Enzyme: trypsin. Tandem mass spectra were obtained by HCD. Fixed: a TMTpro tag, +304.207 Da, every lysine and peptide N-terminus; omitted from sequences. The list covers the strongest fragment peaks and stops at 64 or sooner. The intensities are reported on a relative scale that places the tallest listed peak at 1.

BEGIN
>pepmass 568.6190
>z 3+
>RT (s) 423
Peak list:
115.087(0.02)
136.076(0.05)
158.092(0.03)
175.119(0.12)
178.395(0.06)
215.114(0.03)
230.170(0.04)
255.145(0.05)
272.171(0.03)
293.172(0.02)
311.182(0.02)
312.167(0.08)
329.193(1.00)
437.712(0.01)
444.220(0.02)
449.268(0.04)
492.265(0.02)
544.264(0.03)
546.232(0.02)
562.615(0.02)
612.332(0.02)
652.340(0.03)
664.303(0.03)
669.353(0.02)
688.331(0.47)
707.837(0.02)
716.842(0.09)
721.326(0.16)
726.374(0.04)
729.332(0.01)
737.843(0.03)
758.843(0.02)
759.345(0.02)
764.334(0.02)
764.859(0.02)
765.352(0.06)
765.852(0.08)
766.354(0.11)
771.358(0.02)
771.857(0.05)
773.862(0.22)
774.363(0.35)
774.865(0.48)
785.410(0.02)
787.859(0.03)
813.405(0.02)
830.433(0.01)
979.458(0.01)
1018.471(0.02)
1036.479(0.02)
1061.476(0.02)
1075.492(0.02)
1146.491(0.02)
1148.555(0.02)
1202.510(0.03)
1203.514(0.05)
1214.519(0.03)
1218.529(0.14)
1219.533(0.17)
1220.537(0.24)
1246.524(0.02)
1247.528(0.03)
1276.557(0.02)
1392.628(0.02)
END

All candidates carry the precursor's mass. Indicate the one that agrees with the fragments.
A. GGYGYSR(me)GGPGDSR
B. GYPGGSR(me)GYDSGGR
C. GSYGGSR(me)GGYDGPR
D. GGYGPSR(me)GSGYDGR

Answer C: GSYGGSR(me)GGYDGPR. Matched b and y ions: 1 for A, 1 for B, 14 for C and 1 for D.

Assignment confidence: highly likely
Explained peaks:
Imm-Y 136.076
y(1)-NH3 158.092
y(1) 175.119
y(2)-NH3 255.145
y(2) 272.171
y(3)-H2O 311.182
y(3)-NH3 312.167
y(3) 329.193
y(8)-NH3^2 437.712
y(4) 444.220
b(2) 449.268
b(7)^2 492.265
parent-H2O^3 562.615
b(3) 612.332
y(6) 664.303
b(4) 669.353
b(11)^2 688.331
b(12)-H2O^2 707.837
b(12)^2 716.842
y(7) 721.326
b(5) 726.374
a(6) 785.410
b(6) 813.405
y(10)-NH3 1018.471
y(11)-NH3 1075.492